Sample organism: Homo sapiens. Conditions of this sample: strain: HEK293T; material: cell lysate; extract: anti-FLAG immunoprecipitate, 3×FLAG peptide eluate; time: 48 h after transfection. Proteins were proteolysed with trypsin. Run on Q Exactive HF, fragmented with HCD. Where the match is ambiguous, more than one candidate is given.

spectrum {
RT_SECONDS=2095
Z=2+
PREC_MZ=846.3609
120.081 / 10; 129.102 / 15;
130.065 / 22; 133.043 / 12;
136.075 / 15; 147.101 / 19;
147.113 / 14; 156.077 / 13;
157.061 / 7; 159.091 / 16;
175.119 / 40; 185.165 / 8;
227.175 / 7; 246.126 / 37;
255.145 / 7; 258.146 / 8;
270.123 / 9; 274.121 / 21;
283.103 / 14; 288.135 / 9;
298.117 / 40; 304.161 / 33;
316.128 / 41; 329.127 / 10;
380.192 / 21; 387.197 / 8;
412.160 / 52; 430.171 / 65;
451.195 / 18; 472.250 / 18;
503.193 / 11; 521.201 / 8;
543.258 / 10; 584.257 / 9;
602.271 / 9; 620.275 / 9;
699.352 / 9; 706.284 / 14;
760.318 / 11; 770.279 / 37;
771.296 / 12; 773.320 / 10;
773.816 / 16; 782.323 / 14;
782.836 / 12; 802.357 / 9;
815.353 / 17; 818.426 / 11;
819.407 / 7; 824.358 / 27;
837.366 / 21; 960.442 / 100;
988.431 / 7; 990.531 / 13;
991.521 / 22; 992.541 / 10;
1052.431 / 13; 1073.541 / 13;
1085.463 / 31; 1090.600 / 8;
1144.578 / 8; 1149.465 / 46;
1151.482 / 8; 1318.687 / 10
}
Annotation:
- Imm-W, 159.09
- y1, 175.12
- a2, 288.14
- b2-H2O, 298.12
- y2, 304.16
- b2, 316.13
- int(PPNA), 380.19
- y3-CH4SO, 387.20
- b3-H2O, 412.16
- b3, 430.17
- y3, 451.20
- b4, 543.26
- y6-CH4SO, 706.28
- y6, 770.28
- y13-NH3++, 773.32
- y13-NH3++ isotope, 773.82
- y10-CH4SO, 1085.46
- y10, 1149.47
Sequence: EWNLPPNAPAC[Trioxidation]M[Oxidation]ER
ID confidence: highly likely
Also possible: none close
Modifications: trioxidation on C11 and oxidation on M12; Elemental formula: C70H106N20O25S2; Calculated monoisotopic mass: 1690.7079 Da; Precursor error: -0.4 ppm; From protein: Methylosome protein WDR77 (WDR77, Q9BQA1); Organism: Homo sapiens; Measured neutral mass: 1690.707 Da